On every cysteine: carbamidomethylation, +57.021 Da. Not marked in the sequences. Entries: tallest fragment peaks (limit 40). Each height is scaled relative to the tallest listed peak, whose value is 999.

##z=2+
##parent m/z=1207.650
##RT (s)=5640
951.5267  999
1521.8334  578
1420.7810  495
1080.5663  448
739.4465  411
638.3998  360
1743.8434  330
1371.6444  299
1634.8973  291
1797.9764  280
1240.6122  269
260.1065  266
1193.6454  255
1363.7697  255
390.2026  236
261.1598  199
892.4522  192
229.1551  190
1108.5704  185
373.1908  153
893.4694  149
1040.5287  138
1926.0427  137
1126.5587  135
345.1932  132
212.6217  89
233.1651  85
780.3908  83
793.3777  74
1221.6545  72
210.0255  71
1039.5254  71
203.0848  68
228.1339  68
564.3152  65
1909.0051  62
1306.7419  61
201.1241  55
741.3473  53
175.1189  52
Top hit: FLEVQYLTGGLIEPDTPGRVPL
ID confidence: secure
Molecular formula: C112H176N26O33
From protein: Plectin (PLEC, Q15149)
Location: 4524-4545
Residues the ladder does not order: F1-L2, P14-D15, P17-V20, P21-L22
Peak annotations: {"229.1551": "y2", "638.3998": "y6", "739.4465": "y7", "951.5267": "y9", "1080.5663": "y10", "1193.6454": "y11", "1306.7419": "y12", "1363.7697": "y13", "1420.7810": "y14", "1521.8334": "y15", "1634.8973": "y16", "1797.9764": "y17", "1926.0427": "y18", "261.1598": "b2", "390.2026": "b3", "780.3908": "b6", "893.4694": "b7", "1108.5704": "b10", "1221.6545": "b11", "1909.0051": "y18-NH3", "233.1651": "a2", "228.1339": "internal-VQ"}

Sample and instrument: The sample originates from Homo sapiens. Experimental condition: material: lung tissue; clinical group: lung adenocarcinoma tumor; method: nanoLC-MS/MS, Q Exactive Plus, data-dependent, label-free. Fragmentation was done with HCD.